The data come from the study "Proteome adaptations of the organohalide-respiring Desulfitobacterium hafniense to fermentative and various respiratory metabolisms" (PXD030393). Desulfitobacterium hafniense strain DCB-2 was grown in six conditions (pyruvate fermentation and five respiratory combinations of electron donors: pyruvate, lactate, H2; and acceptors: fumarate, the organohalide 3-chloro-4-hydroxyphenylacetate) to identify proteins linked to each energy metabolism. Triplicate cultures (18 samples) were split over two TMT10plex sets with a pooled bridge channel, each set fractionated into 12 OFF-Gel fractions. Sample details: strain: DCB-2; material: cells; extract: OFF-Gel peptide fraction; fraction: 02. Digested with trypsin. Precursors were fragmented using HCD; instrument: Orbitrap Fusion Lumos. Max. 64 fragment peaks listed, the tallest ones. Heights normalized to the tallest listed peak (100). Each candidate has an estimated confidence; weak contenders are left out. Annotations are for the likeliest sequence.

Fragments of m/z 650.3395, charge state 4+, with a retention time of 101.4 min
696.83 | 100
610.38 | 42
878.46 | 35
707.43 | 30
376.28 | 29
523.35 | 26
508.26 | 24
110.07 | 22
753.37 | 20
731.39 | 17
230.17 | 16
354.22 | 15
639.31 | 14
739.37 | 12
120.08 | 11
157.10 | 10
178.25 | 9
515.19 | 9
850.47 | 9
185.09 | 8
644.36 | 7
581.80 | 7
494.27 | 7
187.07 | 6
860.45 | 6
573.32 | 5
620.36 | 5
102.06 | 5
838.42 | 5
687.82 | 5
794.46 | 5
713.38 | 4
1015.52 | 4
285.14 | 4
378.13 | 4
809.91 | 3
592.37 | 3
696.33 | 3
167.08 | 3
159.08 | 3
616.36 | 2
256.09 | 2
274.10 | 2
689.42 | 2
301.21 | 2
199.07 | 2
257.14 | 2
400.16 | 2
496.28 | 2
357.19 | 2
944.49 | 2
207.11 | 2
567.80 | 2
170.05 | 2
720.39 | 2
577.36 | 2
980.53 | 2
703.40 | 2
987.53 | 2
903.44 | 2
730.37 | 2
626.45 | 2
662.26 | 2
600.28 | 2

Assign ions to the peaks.
* 376.28 = y1
* 523.35 = y2
* 610.38 = y3
* 707.43 = y4
* 354.22 = y4++
* 794.46 = y5
* 980.53 = y7
* 301.21 = b1
* 573.32 = b4
* 644.36 = b5
* 731.39 = b6
* 878.46 = b7
* 1015.52 = b8
* 508.26 = b8++
* 581.80 = b9++
* 639.31 = b10++
* 696.83 = b11++
* 753.37 = b12++
* 809.91 = b13++
* 838.42 = b14++
* 592.37 = y3-H2O
* 689.42 = y4-H2O
* 713.38 = b6-H2O
* 860.45 = b7-H2O
* 687.82 = b11-H2O++
* 616.36 = a5
* 703.40 = a6
* 850.47 = a7
* 987.53 = a8
* 157.10 = int(SP-CO)
* 159.08 = int(GT)
* 167.08 = int(SP-H2O)
* 185.09 = int(SP)
* 187.07 = int(GE)
* 256.09 = int(GES-H2O)
* 257.14 = int(FH-CO)
* 274.10 = int(GES)
* 285.14 = int(FH)
* 378.13 = int(FDD)
* 400.16 = int(HFD)
* 515.19 = int(HFDD)
* 102.06 = imm E
* 110.07 = imm H
* 120.08 = imm F
* 230.17 = cleaved tag

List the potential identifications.
1. (tmt)-AGTNASFHFDDLIGESPSFK(tmt) - 99%